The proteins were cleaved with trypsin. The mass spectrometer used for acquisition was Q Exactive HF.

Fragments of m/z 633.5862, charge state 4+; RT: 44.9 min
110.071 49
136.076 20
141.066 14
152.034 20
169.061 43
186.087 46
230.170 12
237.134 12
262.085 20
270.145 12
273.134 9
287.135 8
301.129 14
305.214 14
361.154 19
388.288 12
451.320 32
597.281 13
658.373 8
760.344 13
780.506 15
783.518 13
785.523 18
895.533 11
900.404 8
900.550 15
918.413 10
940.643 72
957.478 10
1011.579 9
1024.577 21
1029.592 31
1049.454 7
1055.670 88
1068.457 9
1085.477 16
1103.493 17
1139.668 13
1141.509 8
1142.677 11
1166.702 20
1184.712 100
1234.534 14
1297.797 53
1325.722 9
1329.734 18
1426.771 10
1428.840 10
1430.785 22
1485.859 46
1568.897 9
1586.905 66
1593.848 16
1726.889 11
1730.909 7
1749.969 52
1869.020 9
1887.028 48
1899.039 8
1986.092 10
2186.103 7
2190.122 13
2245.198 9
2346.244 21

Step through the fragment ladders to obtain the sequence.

Since the precursor at m/z 633.5862 has charge 4+, its neutral mass is 2530.316 Da.

Here is the y series, read from the C-terminus and starting from water plus a proton (19.018):
y1 451.320: +432.302 = K(+304.21)
y3 940.643: +489.323 = possibly G + K(+304.21) (order not shown)
y4 1055.670: +115.027 = D
y5 1184.712: +129.042 = E
y6 1297.797: +113.085 = L/I
y7 1428.840: +131.043 = M
y8 1485.859: +57.019 = G
y9 1586.905: +101.046 = T
y10 1749.969: +163.064 = Y
y11 1887.028: +137.059 = H
y12 1986.092: +99.064 = V
y14 2245.198: +259.106 = possibly C(+57.02) + V, or M + Q (order not shown)
y15 2346.244: +101.046 = T
Difference between MH+ and the last y ion: 185.08 = possibly A + N, or G + Q (order not shown)

b ladder, starting at 1.007 for a proton, read from the N-terminus:
b2 186.087: +185.080 = possibly A + N, or G + Q (order not shown)
b3 287.135: +101.048 = T
b ion 1103.493: +816.358 = an unread stretch
b ion 1234.534: +131.041 = M

These singly charged ions give only part of the sequence: [185.080 Da]T[259.106 Da]VHYTGMLED[489.323 Da]K[TMTpro]. L = Leu or Ile.

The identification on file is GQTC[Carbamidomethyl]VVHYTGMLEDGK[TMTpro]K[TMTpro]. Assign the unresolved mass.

185.080 = GQ (calculated 185.080)
259.106 = C[Carbamidomethyl]V (calculated 259.099)
489.323 = GK[TMTpro] (calculated 489.324)
Peptide mass: 2530.317 Da (calculated).

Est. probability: 99%
Fragment ions:
451.320	y1
940.643	y3
1055.670	y4
1184.712	y5
1297.797	y6
1428.840	y7
1485.859	y8
1586.905	y9
1749.969	y10
1887.028	y11
1986.092	y12
2245.198	y14
2346.244	y15
186.087	b2
287.135	b3
1103.493	b10
1234.534	b11
1166.702	y5-H2O
1568.897	y9-H2O
1869.020	y11-H2O
169.061	b2-NH3
1085.477	b10-H2O
237.134	int(VH)
262.085	int(TC[Carbamidomethyl])
273.134	int(HY-CO)
301.129	int(HY)
361.154	int(TC[Carbamidomethyl]V)
110.071	Imm-H
136.076	Imm-Y
305.214	tag ion